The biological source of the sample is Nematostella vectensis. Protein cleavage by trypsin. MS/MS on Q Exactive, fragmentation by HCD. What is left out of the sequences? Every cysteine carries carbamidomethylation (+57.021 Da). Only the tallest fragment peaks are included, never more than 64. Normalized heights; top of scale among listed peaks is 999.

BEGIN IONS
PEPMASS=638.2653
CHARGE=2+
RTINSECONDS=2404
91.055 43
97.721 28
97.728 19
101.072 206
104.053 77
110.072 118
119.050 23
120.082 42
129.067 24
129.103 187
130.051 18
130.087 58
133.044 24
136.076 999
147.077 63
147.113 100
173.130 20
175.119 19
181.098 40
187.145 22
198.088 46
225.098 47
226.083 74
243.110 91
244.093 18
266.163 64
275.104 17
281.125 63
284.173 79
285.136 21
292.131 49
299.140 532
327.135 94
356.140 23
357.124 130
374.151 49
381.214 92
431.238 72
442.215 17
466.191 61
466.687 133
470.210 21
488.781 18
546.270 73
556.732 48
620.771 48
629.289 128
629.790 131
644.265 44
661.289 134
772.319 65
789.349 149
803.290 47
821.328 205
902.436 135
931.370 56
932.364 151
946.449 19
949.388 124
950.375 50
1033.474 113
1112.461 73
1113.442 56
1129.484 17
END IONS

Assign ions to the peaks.
147.113 [y1], 284.173 [y2], 431.238 [y3], 546.270 [y4], 821.328 [y6], 949.388 [y7], 1112.461 [y8], 556.732 [y8^2], 327.135 [b2], 129.103 [y1-18], 130.087 [y1-17], 266.163 [y2-18], 644.265 [y5-17], 931.370 [y7-18], 932.364 [y7-17], 466.191 [y7-18^2], 466.687 [y7-17^2], 299.140 [a2], 285.136 [FH internal], 292.131 [YQ internal], 101.072 [Imm-Q], 110.072 [Imm-H], 120.082 [Imm-F], 133.044 [Imm-C(cam)], 136.076 [Imm-Y]

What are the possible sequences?
YYQCDDFHK
Conf.: secure, 99%

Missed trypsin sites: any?
It has none.